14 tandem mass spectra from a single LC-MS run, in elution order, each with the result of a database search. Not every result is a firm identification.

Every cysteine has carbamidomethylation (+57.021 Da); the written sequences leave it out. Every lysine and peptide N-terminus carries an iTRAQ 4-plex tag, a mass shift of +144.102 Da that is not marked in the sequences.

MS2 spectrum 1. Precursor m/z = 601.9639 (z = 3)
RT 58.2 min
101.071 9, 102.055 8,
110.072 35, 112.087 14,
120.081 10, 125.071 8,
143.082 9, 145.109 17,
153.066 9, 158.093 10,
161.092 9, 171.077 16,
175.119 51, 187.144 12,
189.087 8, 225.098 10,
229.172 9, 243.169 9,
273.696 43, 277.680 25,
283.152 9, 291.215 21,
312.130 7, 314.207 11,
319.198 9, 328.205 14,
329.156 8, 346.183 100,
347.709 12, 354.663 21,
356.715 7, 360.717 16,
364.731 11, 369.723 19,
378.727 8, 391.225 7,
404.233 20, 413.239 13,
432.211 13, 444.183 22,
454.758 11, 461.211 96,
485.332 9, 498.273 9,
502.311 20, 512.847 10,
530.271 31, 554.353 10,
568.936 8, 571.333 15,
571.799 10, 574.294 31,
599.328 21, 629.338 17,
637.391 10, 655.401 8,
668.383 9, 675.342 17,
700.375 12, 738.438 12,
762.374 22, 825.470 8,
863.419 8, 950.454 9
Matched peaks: -
Potential peptides: none found

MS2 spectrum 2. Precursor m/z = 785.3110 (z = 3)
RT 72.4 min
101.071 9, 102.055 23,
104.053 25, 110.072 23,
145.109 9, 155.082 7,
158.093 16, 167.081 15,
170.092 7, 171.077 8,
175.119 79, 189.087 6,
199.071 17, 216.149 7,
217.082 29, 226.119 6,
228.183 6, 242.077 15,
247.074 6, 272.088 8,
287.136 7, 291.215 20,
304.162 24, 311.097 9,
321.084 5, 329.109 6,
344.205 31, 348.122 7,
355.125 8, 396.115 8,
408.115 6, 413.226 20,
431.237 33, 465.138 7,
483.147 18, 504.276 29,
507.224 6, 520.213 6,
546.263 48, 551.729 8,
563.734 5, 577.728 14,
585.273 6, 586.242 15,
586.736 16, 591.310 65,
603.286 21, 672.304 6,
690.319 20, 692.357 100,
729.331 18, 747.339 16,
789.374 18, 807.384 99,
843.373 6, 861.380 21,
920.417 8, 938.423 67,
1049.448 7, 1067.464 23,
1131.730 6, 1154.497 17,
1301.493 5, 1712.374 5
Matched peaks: 175.119 y1, 304.162 y2, 504.276 y4, 591.310 y5, 692.357 y6, 807.384 y7, 938.423 y8, 1067.464 y9, 1154.497 y10, 216.149 b1, 344.205 b2, 431.237 b3, 546.263 b4, 603.286 b5, 158.093 y1-NH3, 287.136 y2-NH3, 789.374 y7-H2O, 920.417 y8-H2O, 1049.448 y9-H2O, 413.226 b3-H2O, 585.273 b5-H2O, 672.304 b6-H3PO4, 729.331 b7-H3PO4, 843.373 b8-H3PO4, 171.077 int(TS-H2O), 189.087 int(TS), 199.071 int(SE-H2O), 217.082 int(SE), 247.074 int(MD), 348.122 int(SEM), 101.071 Q immonium, 102.055 E immonium, 104.053 M immonium, 145.109 tag ion
Potential peptides:
#1 AQSN(deam)GS(ph)GNGSDSEMDTSSLER (90%)

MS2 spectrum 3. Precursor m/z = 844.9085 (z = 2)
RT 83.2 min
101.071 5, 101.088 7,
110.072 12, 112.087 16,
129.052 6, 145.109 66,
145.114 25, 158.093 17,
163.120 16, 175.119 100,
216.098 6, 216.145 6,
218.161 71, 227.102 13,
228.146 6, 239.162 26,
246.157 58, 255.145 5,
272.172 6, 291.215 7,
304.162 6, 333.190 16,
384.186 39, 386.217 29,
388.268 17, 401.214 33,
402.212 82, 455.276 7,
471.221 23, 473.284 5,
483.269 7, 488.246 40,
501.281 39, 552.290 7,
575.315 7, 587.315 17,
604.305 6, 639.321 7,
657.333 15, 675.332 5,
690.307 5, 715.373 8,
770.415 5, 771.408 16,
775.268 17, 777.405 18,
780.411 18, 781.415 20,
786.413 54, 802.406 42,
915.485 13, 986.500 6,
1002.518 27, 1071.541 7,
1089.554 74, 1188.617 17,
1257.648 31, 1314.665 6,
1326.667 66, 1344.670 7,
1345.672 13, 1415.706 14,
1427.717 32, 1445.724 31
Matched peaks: 175.119 y1, 304.162 y2, 401.214 y3, 488.246 y4, 587.315 y5, 715.373 y6, 802.406 y7, 915.485 y8, 1002.518 y9, 1089.554 y10, 1188.617 y11, 246.157 b1, 333.190 b2, 158.093 y1-NH3, 384.186 y3-NH3, 471.221 y4-NH3, 1071.541 y10-H2O, 1257.648 y12-H3PO4, 1344.670 y13-H3PO4, 402.212 b3-H3PO4, 501.281 b4-H3PO4, 1415.706 b13-H3PO4, 218.161 a1, 216.098 int(SQ), 227.102 int(PE), 101.071 Q immonium, 112.087 R-NH3 immonium, 145.109 tag ion, 1345.672 y13-H3PO4 M+1
Potential peptides:
#1 TSS(ph)VSSISQVSPER picked at isotope +1 (99%)

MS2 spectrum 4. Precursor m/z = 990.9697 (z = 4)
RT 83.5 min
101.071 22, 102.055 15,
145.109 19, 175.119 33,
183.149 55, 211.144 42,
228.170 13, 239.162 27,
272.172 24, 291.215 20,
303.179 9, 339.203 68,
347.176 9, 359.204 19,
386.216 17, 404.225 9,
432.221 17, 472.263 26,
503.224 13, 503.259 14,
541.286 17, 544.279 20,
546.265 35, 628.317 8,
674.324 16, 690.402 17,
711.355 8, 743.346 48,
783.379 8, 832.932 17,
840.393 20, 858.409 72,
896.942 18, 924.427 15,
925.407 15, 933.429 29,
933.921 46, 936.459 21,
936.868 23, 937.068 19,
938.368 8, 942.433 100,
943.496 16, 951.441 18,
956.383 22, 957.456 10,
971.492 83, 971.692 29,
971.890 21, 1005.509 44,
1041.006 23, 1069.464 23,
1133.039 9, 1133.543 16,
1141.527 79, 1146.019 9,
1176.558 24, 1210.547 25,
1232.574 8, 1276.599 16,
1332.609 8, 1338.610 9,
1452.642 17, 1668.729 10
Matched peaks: 291.215 y1, 690.402 y4, 1005.509 y7, 503.259 y7^2+, 896.942 y13^2+, 1133.039 y18^2+, 1176.558 y19^2+, 1276.599 y21^2+, 472.263 b3, 956.383 b7, 1069.464 b8, 1232.574 y20-NH3^2+, 541.286 b4-H3PO4, 628.317 b5-H3PO4, 858.409 b7-H3PO4, 938.368 b7-H2O, 971.492 b8-H3PO4, 339.203 int(PLQ), 101.071 Q immonium, 102.055 E immonium, 145.109 tag ion, 1133.543 y18^2+ M+1
Potential peptides:
#1 QAQS(ph)STEIPLQAESGQGTEEEAAKDGEENREK picked at isotope +2 (70%)
#2 QAQSS(ph)TEIPLQAESGQGTEEEAAKDGEENREK picked at isotope +2 (15%)

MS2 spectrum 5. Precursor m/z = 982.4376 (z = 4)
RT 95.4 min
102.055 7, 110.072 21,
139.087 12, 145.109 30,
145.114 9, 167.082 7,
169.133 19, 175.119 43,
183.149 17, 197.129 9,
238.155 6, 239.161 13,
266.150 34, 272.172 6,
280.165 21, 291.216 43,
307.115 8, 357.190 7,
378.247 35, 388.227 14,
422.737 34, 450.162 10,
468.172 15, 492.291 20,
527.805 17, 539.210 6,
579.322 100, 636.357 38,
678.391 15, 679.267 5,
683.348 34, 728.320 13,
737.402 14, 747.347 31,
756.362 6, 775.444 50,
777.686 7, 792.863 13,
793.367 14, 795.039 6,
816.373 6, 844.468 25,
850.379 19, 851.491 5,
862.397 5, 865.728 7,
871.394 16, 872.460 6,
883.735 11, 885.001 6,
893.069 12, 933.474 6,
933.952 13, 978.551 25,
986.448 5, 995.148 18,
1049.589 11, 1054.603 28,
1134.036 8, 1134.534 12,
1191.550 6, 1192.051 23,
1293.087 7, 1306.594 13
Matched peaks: 291.216 y1, 378.247 y2, 492.291 y3, 579.322 y4, 678.391 y5, 775.444 y6, 388.227 y6^2+, 844.468 y7-H3PO4, 422.737 y7-H3PO4^2+, 1054.603 y9-H3PO4, 527.805 y9-H3PO4^2+, 357.190 b2-CH4SO, 747.347 b6-H3PO4, 728.320 int(PRTEED), 102.055 E immonium, 145.109 tag ion
Potential peptides:
#1 M(ox)ESLGS(ph)PRTEEDRENTQIDDTEPLS(ph)PVSNSK picked at isotope +1 (55%)
#2 M(ox)ES(ph)LGSPRTEEDRENTQIDDTEPLS(ph)PVSNSK picked at isotope +1 (15%)
#3 M(ox)ESLGSPRTEEDRENTQIDDT(ph)EPLS(ph)PVSNSK picked at isotope +1 (5%)
#4 M(ox)ESLGSPRTEEDRENT(ph)QIDDTEPLS(ph)PVSNSK picked at isotope +1 (5%)

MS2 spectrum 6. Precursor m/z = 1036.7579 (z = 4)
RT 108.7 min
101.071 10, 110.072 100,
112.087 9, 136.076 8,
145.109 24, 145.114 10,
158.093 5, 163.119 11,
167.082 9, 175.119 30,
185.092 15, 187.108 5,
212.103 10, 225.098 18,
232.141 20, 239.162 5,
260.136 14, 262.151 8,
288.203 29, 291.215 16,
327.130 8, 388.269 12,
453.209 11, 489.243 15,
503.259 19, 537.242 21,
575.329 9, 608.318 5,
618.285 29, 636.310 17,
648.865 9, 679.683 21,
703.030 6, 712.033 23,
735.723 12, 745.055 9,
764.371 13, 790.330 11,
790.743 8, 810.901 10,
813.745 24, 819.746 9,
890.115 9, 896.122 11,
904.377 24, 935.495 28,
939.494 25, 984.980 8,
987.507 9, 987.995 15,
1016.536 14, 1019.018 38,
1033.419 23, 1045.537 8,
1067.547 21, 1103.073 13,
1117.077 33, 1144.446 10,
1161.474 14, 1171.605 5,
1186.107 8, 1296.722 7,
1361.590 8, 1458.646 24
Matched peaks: 175.119 y1, 232.141 y2, 489.243 y5, 618.285 y6, 790.330 y8, 904.377 y9, 1033.419 y10, 1161.474 y11, 1361.590 y13, 1458.646 y14, 260.136 b1, 537.242 b3, 636.310 b4, 764.371 b5, 575.329 b7^2+, 1296.722 b8, 648.865 b8^2+, 1019.018 b14^2+, 679.683 b14^3+, 1067.547 b15^2+, 712.033 b15^3+, 1117.077 b16^2+, 745.055 b16^3+, 790.743 b17^3+, 819.746 b18^3+, 158.093 y1-NH3, 1144.446 y11-NH3, 608.318 a4, 167.082 int(PS-H2O), 185.092 int(PS), 187.108 int(SV), 212.103 int(NP), 225.098 int(HS), 453.209 int(HSVE), 101.071 Q immonium, 110.072 H immonium, 112.087 R-NH3 immonium, 136.076 Y immonium, 145.109 tag ion
Potential peptides:
#1 DYNVQIKFPDREENPVHSVEPSIQENGDEAGEGR picked at isotope +1 (99%)

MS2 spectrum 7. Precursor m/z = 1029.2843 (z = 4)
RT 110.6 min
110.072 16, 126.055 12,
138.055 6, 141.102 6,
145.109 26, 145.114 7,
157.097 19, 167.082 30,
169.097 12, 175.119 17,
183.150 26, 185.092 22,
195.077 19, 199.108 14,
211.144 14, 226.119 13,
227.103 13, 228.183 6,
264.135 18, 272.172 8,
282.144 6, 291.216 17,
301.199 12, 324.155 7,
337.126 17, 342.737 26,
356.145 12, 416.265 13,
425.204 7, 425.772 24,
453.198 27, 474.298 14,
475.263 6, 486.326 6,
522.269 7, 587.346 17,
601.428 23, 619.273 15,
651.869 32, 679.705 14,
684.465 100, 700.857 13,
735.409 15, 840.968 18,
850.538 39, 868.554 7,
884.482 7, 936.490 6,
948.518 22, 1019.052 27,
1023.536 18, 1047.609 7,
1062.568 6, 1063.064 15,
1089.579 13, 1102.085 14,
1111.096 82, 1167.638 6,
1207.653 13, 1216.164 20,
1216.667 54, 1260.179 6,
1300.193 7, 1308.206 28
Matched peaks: 175.119 y1, 272.172 y2, 1047.609 y10, 840.968 y16^2+, 884.482 y17^2+, 1019.052 y20^2+, 679.705 y20^3+, 1062.568 y21^2+, 1111.096 y22^2+, 1167.638 y23^2+, 1216.164 y24^2+, 1308.206 y26^2+, 601.428 b3, 1102.085 y22-H2O^2+, 1207.653 y24-NH3^2+, 684.465 b4-H3PO4, 342.737 b4-H3PO4^2+, 948.518 b6-H3PO4, 700.857 b10-H3PO4^2+, 141.102 int(AP-CO), 157.097 int(PS-CO), 167.082 int(PS-H2O), 169.097 int(AP), 183.150 int(PL-CO), 185.092 int(PS), 199.108 int(PT), 211.144 int(PL), 227.103 int(PE), 264.135 int(PSP-H2O), 282.144 int(PSP), 324.155 int(PPE), 356.145 int(PEE), 453.198 int(PPEE), 110.072 H immonium, 145.109 tag ion, 1063.064 y21^2+ M+1, 1216.667 y24^2+ M+1
Potential peptides:
#1 IAKT(ph)PS(ph)PPEEPSPLPSPTASPNHTLAPASPAPVRPR picked at isotope +1 (65%)
#2 IAKT(ph)PSPPEEPS(ph)PLPSPTASPNHTLAPASPAPVRPR picked at isotope +1 (20%)

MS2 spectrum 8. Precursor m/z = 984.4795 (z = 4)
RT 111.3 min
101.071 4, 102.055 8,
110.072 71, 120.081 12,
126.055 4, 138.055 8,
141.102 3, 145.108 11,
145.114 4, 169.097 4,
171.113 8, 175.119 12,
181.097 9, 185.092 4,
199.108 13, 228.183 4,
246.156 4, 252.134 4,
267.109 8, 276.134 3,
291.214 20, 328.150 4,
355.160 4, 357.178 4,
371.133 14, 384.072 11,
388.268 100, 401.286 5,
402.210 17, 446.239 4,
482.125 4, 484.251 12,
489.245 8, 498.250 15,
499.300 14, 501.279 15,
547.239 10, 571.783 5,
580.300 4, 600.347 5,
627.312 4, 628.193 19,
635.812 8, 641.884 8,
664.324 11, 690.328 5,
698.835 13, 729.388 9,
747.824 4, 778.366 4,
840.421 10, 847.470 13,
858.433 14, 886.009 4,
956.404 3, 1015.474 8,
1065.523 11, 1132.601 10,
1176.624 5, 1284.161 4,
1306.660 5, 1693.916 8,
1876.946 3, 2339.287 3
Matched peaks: 291.214 y1, 388.268 y2, 641.884 y10^2+, 1693.916 y15, 847.470 y15^2+, 1132.601 y21^2+, 246.156 b1, 956.404 b7, 547.239 b8^2+, 499.300 y3-NH3, 402.210 b3-H3PO4, 501.279 b4-H3PO4, 600.347 b5-H3PO4, 729.388 b6-H3PO4, 858.433 b7-H3PO4, 498.250 b8-H3PO4^2+, 571.783 b9-H3PO4^2+, 635.812 b10-H3PO4^2+, 664.324 b11-H3PO4^2+, 747.824 b12-H2O^2+, 141.102 int(PA-CO), 169.097 int(PA), 171.113 int(PT-CO), 181.097 int(PT-H2O), 185.092 int(SP), 199.108 int(PT), 267.109 int(EH), 276.134 int(FQ), 328.150 int(PTE), 357.178 int(ASPT), 101.071 Q immonium, 102.055 E immonium, 110.072 H immonium, 120.081 F immonium, 145.108 tag ion
Potential peptides:
#1 TSS(ph)VVEEHFQGSASPTEAATPAAGDRSPALEIQPK picked at isotope +1 (45%)
#2 TS(ph)SVVEEHFQGSASPTEAATPAAGDRSPALEIQPK picked at isotope +1 (40%)

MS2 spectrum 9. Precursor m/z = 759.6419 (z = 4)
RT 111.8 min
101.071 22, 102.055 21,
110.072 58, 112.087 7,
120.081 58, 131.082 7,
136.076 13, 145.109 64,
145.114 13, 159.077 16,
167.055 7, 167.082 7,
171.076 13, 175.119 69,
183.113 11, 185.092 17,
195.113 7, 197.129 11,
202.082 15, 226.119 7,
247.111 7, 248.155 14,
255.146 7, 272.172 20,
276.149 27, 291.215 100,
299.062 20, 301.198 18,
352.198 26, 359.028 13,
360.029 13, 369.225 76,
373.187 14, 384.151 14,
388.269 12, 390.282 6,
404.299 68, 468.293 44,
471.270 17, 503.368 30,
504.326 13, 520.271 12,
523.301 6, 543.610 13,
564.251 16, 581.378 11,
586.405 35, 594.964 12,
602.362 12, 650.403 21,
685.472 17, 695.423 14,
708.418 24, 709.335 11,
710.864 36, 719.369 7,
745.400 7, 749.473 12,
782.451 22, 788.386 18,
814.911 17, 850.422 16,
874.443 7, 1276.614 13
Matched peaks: 291.215 y1, 404.299 y2, 503.368 y3, 650.403 y4, 749.473 y5, 276.149 b1, 520.271 b3, 719.369 b5, 586.405 y4-CH4SO, 685.472 y5-CH4SO, 788.386 b6-H3PO4, 814.911 b15-H3PO4^2+, 850.422 b16-H3PO4^2+, 248.155 a1, 373.187 int(PFQ), 101.071 Q immonium, 102.055 E immonium, 120.081 F immonium, 145.109 tag ion
Potential peptides:
#1 MPFQAS(ph)PGGKGEGGGATTSAQVM(ox)VIK picked at isotope +1 (90%)

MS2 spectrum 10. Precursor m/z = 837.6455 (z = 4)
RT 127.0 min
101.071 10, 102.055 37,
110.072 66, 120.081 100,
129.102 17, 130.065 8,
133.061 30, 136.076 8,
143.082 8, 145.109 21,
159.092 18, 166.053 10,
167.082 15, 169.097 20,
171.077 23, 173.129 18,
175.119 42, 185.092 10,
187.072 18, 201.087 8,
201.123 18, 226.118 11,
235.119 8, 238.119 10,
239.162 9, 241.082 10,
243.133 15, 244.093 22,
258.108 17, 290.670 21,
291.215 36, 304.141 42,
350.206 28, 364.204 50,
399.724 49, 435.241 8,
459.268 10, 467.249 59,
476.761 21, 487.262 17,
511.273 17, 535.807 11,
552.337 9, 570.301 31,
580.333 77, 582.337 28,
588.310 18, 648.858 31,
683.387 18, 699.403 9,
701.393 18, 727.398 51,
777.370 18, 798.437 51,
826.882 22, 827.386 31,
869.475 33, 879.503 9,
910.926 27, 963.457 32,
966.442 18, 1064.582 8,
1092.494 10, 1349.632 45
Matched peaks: 175.119 y1, 777.370 y7, 963.457 y8, 1092.494 y9, 1349.632 y12, 467.249 b3, 580.333 b4, 290.670 b4^2+, 727.398 b5, 364.204 b5^2+, 798.437 b6, 399.724 b6^2+, 869.475 b7, 435.241 b7^2+, 826.882 y15-H3PO4^2+, 910.926 y17-H3PO4^2+, 476.761 b8-H2O^2+, 552.337 a4, 699.403 a5, 143.082 int(AA), 169.097 int(PA), 173.129 int(SL-CO), 201.123 int(SL), 235.119 int(PH), 243.133 int(LE), 101.071 Q immonium, 102.055 E immonium, 110.072 H immonium, 120.081 F immonium, 159.092 W immonium, 145.109 tag ion, 827.386 y15-H3PO4^2+ M+1
Potential peptides:
#1 HGQLFAATSLEEPAS(ph)PHGTVEWGSEEVTR picked at isotope +1 (60%)
#2 HGQLFAAT(ph)SLEEPASPHGTVEWGSEEVTR picked at isotope +1 (25%)
#3 HGQLFAATS(ph)LEEPASPHGTVEWGSEEVTR picked at isotope +1 (5%)

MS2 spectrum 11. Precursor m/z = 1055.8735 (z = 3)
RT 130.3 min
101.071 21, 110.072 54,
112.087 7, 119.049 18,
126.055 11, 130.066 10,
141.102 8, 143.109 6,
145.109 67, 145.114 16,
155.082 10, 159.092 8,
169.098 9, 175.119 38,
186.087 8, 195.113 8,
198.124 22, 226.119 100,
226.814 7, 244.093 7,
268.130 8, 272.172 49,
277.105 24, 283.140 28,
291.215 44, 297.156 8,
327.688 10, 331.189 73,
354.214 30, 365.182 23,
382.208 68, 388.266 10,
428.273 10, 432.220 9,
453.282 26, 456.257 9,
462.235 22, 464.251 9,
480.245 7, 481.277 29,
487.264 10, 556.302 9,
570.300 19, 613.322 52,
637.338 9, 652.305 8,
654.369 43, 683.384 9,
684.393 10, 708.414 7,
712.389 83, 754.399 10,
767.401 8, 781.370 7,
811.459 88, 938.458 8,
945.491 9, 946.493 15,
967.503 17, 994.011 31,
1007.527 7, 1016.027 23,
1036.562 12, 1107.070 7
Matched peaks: 175.119 y1, 272.172 y2, 428.273 y3, 654.369 y5, 327.688 y5^2+, 331.189 b1, 556.302 b3, 613.322 b4, 712.389 b5, 811.459 b6, 1036.562 b8, 637.338 y5-NH3, 967.503 y18-H3PO4^2+, 1016.027 y19-H3PO4^2+, 684.393 a5, 283.140 int(PQG), 382.208 int(PQGV), 480.245 int(PPPST), 481.277 int(PQGVV), 101.071 Q immonium, 112.087 R-NH3 immonium, 159.092 W immonium, 145.109 tag ion
Potential peptides:
#1 WPQGVVPQPPPSTPATTEITTT(ph)PERPR picked at isotope +1 (55%)
#2 WPQGVVPQPPPST(ph)PATTEITTTPERPR picked at isotope +1 (10%)
#3 WPQGVVPQPPPS(ph)TPATTEITTTPERPR picked at isotope +1 (5%)
#4 WPQGVVPQPPPSTPATTEIT(ph)TTPERPR picked at isotope +1 (5%)

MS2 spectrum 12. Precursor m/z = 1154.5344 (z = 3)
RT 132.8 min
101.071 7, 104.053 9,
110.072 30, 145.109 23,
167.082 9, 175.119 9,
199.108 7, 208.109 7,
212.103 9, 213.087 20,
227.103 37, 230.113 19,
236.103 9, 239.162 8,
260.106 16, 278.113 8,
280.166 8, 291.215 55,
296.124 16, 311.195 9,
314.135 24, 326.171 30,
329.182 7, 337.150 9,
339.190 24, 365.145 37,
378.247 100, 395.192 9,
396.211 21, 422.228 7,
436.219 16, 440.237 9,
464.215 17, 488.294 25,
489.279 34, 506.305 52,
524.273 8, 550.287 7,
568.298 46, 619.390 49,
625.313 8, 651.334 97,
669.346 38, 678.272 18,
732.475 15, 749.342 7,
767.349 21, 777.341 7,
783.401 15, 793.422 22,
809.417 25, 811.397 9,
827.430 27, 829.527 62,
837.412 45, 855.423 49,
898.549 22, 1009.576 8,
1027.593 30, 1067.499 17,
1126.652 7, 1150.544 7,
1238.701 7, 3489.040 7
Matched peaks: 291.215 y1, 378.247 y2, 506.305 y3, 619.390 y4, 732.475 y5, 829.527 y6, 339.190 b2, 440.237 b3, 568.298 b4, 669.346 b5, 855.423 b6, 1067.499 b8, 488.294 y3-H2O, 489.279 y3-NH3, 898.549 y7-H3PO4, 1027.593 y8-H3PO4, 1126.652 y9-H3PO4, 422.228 b3-H2O, 550.287 b4-H2O, 651.334 b5-H2O, 326.171 b5-H2O^2+, 837.412 b6-H2O, 1150.544 b9-H2O, 311.195 a2, 827.430 a6, 199.108 int(PE-CO), 212.103 int(TQ-H2O), 213.087 int(PD), 227.103 int(PE), 230.113 int(TQ), 260.106 int(MQ), 296.124 int(PDT-H2O), 314.135 int(PDT), 329.182 int(TQV), 101.071 Q immonium, 104.053 M immonium, 110.072 H immonium, 145.109 tag ion
Potential peptides:
#1 GHTQTWPDTSS(ph)PEVMQTQVES(ph)PLLQSK picked at isotope +2 (65%)
#2 GHTQTWPDTS(ph)SPEVMQTQVES(ph)PLLQSK picked at isotope +2 (15%)
#3 GHTQTWPDTSSPEVMQT(ph)QVES(ph)PLLQSK picked at isotope +2 (10%)
#4 GHTQTWPDT(ph)SSPEVMQTQVES(ph)PLLQSK picked at isotope +2 (5%)

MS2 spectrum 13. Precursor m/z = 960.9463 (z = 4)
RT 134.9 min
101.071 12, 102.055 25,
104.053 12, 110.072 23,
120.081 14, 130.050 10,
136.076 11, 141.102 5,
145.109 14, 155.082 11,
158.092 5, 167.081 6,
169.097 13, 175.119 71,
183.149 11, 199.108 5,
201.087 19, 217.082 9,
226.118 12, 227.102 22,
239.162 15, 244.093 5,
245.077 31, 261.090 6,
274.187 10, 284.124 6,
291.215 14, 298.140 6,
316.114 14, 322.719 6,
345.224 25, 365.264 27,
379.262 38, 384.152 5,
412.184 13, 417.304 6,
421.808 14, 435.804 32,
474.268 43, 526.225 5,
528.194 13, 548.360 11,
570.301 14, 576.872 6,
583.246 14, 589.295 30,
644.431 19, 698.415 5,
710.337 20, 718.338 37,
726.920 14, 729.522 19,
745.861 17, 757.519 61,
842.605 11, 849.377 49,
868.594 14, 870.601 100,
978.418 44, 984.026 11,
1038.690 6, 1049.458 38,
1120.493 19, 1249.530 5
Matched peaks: 175.119 y1, 274.187 y2, 345.224 y3, 474.268 y4, 589.295 y5, 718.338 y6, 849.377 y7, 978.418 y8, 1049.458 y9, 1120.493 y10, 1249.530 y11, 417.304 b1, 644.431 b4, 322.719 b4^2+, 757.519 b5, 379.262 b5^2+, 870.601 b6, 435.804 b6^2+, 1038.690 b8, 548.360 b9^2+, 576.872 b10^2+, 698.415 b12^2+, 726.920 b13^2+, 158.092 y1-NH3, 729.522 a5, 842.605 a6, 141.102 int(PA-CO), 155.082 int(GP), 169.097 int(PA), 199.108 int(PE-CO), 201.087 int(EA), 217.082 int(TD), 226.118 int(PAG), 227.102 int(PE), 244.093 int(EN), 245.077 int(DE), 261.090 int(EM), 284.124 int(GPE), 298.140 int(PEA), 316.114 int(DEA), 412.184 int(PAGGE), 526.225 int(PAGGEN), 102.055 E immonium, 104.053 M immonium, 145.109 tag ion
Potential peptides:
#1 KLGGLLPAGGENGPEATDVS(ph)DEDEAAEMEDEAVR picked at isotope +1 (50%)
#2 KLGGLLPAGGENGPEAT(ph)DVSDEDEAAEMEDEAVR picked at isotope +1 (45%)

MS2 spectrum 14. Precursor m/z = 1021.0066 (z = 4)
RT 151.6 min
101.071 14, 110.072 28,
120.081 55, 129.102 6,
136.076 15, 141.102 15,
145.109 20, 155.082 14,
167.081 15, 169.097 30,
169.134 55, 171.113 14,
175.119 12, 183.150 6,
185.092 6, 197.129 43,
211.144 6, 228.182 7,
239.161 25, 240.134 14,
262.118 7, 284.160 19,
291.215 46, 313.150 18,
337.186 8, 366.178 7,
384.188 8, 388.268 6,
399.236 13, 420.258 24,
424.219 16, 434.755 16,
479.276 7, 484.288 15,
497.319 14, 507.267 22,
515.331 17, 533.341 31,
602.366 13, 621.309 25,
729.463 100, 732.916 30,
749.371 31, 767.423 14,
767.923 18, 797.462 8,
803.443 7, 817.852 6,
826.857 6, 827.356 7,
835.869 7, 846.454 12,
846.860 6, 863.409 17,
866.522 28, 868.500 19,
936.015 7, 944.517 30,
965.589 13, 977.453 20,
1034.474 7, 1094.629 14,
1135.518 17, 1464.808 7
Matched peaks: 291.215 y1, 420.258 y2, 533.341 y3, 729.463 y5, 866.522 y6, 965.589 y7, 1094.629 y8, 1464.808 y12, 732.916 y12^2+, 507.267 b4, 621.309 b5, 749.371 b6, 863.409 b7, 977.453 b8, 1034.474 b9, 1135.518 b10, 515.331 y3-H2O, 767.423 y13-H3PO4^2+, 846.454 y15-H3PO4^2+, 944.517 y17-H3PO4^2+, 479.276 a4, 167.081 int(PS-H2O), 169.134 int(VP-CO), 171.113 int(GL), 185.092 int(PS), 197.129 int(VP), 262.118 int(FN), 284.160 int(PVS), 366.178 int(EVH), 101.071 Q immonium, 110.072 H immonium, 120.081 F immonium, 145.109 tag ion, 767.923 y13-H3PO4^2+ M+1
Potential peptides:
#1 GTGFNQNNGTGSENFGLGVVPVSAS(ph)PSSVEVHPVLEK picked at isotope +1 (95%)

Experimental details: Biological source: Mus musculus. Experimental condition: material: primary astrocytes; extract: singly phosphorylated peptides; fraction: 2. Proteins were cut into peptides with trypsin. Acquisition was done on Q Exactive.